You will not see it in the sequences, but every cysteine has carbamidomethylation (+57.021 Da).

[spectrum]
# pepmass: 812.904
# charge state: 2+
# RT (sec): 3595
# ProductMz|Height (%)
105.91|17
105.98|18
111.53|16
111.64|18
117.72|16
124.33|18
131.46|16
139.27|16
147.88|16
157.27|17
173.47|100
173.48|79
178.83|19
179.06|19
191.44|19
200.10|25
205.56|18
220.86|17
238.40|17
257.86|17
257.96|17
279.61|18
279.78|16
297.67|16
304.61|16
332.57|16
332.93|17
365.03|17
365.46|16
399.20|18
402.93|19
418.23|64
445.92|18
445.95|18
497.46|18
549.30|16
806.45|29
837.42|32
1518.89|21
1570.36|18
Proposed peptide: AQQAFELSFNAPSSK (confidence 90%)
Mods: none; Matched intensity: 15%; Measured neutral mass: 1623.793 Da; Order not fixed by the main ion series: A1-Q2, Q3-A4, F5-L7, S8-A11, P12-K15
Ions assigned: 200.10: b2, 399.20: b4, 418.23: y4, 837.42: y8

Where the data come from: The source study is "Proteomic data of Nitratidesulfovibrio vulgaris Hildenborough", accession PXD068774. Organism: Nitratidesulfovibrio vulgaris str. Hildenborough. Sample details: strain: Hildenborough DSM 644; material: whole cell pellet; treatment: no sulfamethoxazole; dose: 0 µM; medium: hydrogen, acetate, sulfate; time: day 31, late stationary phase; extract: tryptic digest of crude extract. Digestion of the proteins employed trypsin. Instrument: Orbitrap Fusion (fragmentation by HCD).